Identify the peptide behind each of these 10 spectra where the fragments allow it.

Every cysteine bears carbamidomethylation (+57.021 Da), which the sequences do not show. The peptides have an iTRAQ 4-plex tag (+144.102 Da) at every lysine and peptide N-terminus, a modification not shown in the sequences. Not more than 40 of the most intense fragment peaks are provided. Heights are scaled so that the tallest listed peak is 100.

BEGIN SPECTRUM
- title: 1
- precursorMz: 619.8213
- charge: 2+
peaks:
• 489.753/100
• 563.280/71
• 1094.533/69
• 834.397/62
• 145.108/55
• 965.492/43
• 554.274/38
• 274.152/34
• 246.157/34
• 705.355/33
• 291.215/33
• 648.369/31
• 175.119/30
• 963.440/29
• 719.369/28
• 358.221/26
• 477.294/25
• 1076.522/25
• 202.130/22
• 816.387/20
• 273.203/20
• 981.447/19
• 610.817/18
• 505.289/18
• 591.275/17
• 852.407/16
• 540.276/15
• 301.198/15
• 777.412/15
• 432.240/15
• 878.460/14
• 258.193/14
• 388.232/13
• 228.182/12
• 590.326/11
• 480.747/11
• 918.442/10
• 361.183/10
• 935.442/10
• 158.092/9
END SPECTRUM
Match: ESTEKDEL
Confidence in the match: 95%
Modifications: only the fixed ones
Share of listed intensity explained: 47%
From protein: Endoplasmin (Hsp90b1, P08113)
Residues: 795-802
Protein's organism: Mus musculus
Annotation: b6++ = 489.753; a4 = 563.280; whole tag = 145.108; y7 = 965.492; b7++ = 554.274; b1 = 274.152; a1 = 246.157; y4 = 648.369; prec-H2O++ = 610.817; b4 = 591.275; y5 = 777.412; b5++ = 432.240; y6 = 878.460; int(STEK) = 590.326; b6-H2O++ = 480.747; b2 = 361.183

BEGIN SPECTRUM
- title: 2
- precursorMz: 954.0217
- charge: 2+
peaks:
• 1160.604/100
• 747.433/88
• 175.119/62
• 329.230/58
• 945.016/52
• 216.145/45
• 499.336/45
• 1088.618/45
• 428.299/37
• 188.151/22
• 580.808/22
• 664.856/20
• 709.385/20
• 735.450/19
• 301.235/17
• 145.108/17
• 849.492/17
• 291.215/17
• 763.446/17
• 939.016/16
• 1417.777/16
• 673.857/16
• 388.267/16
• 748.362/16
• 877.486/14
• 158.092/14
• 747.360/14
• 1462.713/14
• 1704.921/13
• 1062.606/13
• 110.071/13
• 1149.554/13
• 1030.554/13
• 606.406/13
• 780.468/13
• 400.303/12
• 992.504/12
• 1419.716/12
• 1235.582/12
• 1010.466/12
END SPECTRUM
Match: no peptide assigned

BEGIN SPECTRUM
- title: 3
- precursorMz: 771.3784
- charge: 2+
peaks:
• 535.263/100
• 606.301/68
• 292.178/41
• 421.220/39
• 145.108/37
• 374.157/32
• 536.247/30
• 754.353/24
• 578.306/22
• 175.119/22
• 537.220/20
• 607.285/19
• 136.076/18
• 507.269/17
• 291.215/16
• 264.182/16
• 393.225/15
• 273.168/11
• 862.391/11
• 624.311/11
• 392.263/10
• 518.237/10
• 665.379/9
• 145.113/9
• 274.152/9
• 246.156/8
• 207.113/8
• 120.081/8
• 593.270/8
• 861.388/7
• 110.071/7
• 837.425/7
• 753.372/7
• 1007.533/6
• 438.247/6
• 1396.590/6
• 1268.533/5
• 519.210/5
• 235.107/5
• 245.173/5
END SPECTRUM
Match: not identified

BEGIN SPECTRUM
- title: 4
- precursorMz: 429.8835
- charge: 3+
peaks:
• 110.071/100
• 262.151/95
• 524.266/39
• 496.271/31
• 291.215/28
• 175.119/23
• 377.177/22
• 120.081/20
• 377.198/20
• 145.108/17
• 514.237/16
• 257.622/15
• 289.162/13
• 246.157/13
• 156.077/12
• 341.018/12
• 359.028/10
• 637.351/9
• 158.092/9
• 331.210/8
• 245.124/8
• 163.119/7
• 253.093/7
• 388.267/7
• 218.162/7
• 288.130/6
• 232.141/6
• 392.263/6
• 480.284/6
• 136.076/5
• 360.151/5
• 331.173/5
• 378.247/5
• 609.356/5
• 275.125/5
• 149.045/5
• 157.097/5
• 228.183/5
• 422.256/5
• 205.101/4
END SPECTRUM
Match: not identified

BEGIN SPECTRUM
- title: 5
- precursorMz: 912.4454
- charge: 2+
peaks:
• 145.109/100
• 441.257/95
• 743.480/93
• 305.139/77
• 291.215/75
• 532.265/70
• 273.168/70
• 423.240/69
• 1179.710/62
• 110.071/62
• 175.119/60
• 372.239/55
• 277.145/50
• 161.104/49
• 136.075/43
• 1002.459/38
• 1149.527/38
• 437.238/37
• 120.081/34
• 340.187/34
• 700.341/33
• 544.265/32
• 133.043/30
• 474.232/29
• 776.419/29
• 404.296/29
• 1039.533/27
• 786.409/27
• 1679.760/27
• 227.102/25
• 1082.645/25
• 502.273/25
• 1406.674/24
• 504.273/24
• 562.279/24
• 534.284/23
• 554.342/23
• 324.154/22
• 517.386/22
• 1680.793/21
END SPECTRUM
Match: CLGSLFSMLHQACR
Confidence in the match: 90%
Modifications: only the fixed ones
Share of listed intensity explained: 34%
From protein: Cytoplasmic dynein 1 heavy chain 1 (Dync1h1, Q9JHU4)
Residues: 2452-2465
Protein's organism: Mus musculus
Annotation: whole tag = 145.109; b1 = 305.139; immonium H = 110.071; y1 = 175.119; a1 = 277.145; y8 = 1002.459; y9 = 1149.527; immonium F = 120.081; b4-H2O = 544.265; immonium C(cam) = 133.043; y12 = 1406.674; b4 = 562.279; a4 = 534.284

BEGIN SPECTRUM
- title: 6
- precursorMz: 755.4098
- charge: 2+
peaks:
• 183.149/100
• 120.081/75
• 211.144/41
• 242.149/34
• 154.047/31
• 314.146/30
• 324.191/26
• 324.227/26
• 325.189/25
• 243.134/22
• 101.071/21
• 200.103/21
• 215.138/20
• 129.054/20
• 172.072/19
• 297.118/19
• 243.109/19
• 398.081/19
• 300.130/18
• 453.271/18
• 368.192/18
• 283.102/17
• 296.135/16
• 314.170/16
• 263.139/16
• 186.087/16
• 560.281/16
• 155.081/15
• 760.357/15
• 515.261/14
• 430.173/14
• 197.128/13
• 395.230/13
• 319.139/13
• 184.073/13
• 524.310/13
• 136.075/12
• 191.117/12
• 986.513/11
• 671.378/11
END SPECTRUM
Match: none found

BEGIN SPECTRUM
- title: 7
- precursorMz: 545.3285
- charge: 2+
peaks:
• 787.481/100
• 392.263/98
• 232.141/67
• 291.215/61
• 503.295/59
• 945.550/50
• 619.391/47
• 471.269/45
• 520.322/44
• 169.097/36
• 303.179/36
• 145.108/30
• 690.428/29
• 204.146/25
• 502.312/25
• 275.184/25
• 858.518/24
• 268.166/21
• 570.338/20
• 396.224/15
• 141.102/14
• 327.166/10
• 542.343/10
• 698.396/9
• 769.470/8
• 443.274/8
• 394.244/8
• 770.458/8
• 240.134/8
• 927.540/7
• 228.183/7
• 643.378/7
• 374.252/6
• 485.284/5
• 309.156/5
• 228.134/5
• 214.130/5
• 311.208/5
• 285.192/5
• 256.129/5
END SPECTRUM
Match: unknown

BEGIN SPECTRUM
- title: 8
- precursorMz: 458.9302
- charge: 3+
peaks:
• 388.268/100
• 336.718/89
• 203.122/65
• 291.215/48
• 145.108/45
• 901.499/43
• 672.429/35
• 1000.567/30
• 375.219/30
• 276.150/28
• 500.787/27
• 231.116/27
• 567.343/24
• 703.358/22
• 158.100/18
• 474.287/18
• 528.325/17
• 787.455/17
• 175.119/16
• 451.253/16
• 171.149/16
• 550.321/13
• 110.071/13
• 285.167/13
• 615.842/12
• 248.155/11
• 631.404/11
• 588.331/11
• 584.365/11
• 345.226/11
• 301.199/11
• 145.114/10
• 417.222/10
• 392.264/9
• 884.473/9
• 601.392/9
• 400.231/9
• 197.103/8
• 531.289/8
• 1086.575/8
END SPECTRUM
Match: MVSHSELRK
Confidence in the match: 45%
Annotation: y1 = 291.215; whole tag = 145.108; y7 = 1000.567; b2 = 375.219; b1 = 276.150; y7++ = 500.787; y8++ = 550.321; immonium H = 110.071; a1 = 248.155; y4++ = 345.226

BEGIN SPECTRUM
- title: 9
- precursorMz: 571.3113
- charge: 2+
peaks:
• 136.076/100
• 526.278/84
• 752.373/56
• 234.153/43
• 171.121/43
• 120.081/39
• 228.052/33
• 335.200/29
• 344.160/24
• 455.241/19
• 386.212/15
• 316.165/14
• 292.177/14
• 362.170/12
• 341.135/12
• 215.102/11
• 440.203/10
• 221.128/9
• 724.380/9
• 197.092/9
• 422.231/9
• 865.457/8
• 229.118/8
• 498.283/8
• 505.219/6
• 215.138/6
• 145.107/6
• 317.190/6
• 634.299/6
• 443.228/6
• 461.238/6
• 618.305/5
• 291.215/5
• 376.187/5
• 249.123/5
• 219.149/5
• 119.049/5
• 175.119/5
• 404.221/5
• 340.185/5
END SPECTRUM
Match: no confident match

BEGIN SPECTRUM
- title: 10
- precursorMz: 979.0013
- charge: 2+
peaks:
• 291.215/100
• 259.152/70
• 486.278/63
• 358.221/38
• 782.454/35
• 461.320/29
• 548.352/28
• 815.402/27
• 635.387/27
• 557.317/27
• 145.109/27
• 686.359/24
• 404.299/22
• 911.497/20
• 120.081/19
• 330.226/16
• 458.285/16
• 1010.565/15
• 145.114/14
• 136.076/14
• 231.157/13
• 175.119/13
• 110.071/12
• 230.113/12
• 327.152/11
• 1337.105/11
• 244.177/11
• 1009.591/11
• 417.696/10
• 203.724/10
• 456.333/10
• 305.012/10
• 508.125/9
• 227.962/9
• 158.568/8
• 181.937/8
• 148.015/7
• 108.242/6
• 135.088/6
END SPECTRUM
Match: no confident match

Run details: The sample is from Mus musculus. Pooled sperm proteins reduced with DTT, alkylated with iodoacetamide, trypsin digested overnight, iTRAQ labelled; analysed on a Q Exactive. Recorded for this sample: material: sperm; itraq mix: Cmtm4 knockout and wild type. Cleaved with trypsin. The instrument used was Q Exactive.